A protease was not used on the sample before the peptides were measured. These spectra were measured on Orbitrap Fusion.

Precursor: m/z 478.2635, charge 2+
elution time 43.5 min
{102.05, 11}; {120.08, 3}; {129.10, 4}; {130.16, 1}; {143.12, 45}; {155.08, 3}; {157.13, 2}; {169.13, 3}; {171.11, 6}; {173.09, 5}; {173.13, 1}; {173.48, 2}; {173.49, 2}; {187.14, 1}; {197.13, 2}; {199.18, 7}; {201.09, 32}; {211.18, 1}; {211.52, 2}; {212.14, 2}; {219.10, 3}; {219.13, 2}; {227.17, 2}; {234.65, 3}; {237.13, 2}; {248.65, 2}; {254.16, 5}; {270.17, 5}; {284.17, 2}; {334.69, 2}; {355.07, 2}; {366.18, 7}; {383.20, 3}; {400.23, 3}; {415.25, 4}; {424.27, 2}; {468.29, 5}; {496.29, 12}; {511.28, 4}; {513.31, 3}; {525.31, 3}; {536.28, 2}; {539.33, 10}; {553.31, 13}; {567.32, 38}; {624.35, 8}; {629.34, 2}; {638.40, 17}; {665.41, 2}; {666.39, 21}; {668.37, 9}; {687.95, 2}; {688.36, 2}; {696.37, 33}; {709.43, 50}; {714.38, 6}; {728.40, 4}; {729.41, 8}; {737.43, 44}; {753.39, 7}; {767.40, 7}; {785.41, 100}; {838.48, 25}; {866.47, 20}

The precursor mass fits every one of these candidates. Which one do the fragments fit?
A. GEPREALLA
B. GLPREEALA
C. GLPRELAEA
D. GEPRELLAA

C, peptide GLPRELAEA. Matched b and y ions stand at 2 for A, 7 for B, 9 for C and 1 for D.

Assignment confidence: secure
Identified fragments: y7+ 785.41, a7+ 709.43, a2+ 143.12, b7+ 737.43, internal-PRELA 567.32, internal-PRELAE 696.37, y2-H2O+ 201.09, a8+ 838.48, b6+ 666.39, b8+ 866.47, a6+ 638.40, b5+ 553.31, internal-LPRE 496.29, imm(E) 102.05, y7-H2O+ 767.40, b2+ 171.11, internal-PR 254.16, a5+ 525.31, internal-PRE 383.20, y2+ 219.10, y6+ 688.36, b5-NH3+ 536.28, b4+ 424.27